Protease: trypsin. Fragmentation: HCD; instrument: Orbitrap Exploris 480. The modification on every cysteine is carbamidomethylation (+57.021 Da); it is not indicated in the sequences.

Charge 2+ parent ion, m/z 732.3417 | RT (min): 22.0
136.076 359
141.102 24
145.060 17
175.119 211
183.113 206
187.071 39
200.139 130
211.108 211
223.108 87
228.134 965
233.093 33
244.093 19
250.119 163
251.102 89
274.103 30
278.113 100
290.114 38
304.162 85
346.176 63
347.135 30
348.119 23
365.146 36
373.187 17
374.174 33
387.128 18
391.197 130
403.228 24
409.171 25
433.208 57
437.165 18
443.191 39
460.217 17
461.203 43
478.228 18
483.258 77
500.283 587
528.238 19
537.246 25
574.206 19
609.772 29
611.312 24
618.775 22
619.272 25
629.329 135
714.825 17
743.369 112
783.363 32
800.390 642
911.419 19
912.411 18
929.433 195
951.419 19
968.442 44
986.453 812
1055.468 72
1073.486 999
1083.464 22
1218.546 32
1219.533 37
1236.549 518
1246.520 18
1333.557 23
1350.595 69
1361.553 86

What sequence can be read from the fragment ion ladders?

The neutral mass of the precursor (m/z 732.3417, 2+) is 1462.669 Da.

y series, read from the C-terminus, beginning at water plus a proton (19.018):
y1 175.119: +156.101 = R
y2 304.162: +129.043 = E
y3 403.228: +99.066 = V
y4 500.283: +97.055 = P
y5 629.329: +129.046 = E
y6 743.369: +114.040 = N
y7 800.390: +57.021 = G
y8 929.433: +129.043 = E
y9 986.453: +57.020 = G
y10 1073.486: +87.033 = S
y11 1236.549: +163.063 = Y
y12 1350.595: +114.046 = N
Subtracting the last y ion from MH+: 113.08 = L/I

b-ion ladder, read starting at the N-terminus, from a single proton (1.007):
b2 228.134: +227.127 = maybe A + R, or L/I + N, or Q + V; order not shown
b3 391.197: +163.063 = Y
b4 478.228: +87.031 = S

The matching peptide is LNYSGEGNEPVER; 1462.669 Da is its calculated mass. The steps do not tell L from I, so the letters chosen there are not shown by the ladders.

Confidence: very high
Marked peaks: 136.08 -> immonium Y, 145.06 -> internal SG, 175.12 -> y1, 187.07 -> internal GE, 200.14 -> a2, 211.11 -> b2-NH3, 223.11 -> internal YS-CO, 228.13 -> b2, 233.09 -> internal YS-H2O, 244.09 -> internal NE, 250.12 -> internal NY-CO, 251.10 -> internal YS, 274.10 -> internal SGE, 278.11 -> internal NY, 304.16 -> y2, 347.14 -> internal NYS-H2O, 365.15 -> internal NYS, 373.19 -> b3-H2O, 374.17 -> b3-NH3, 391.20 -> b3, 403.23 -> y3, 437.17 -> internal YSGE, 460.22 -> b4-H2O, 461.20 -> b4-NH3, 478.23 -> b4, 483.26 -> y4-NH3, 500.28 -> y4, 528.24 -> y10-H2O²⁺, 537.25 -> y10²⁺, 609.77 -> y11-H2O²⁺, 611.31 -> y5-H2O, 618.78 -> y11²⁺, 619.27 -> y11²⁺ isotope, 629.33 -> y5, 743.37 -> y6, 783.36 -> y7-NH3, 800.39 -> y7, 911.42 -> y8-H2O, 912.41 -> y8-NH3, 929.43 -> y8, 968.44 -> y9-H2O, 986.45 -> y9, 1055.47 -> y10-H2O, 1073.49 -> y10, 1218.55 -> y11-H2O, 1219.53 -> y11-NH3, 1236.55 -> y11, 1333.56 -> y12-NH3, 1350.60 -> y12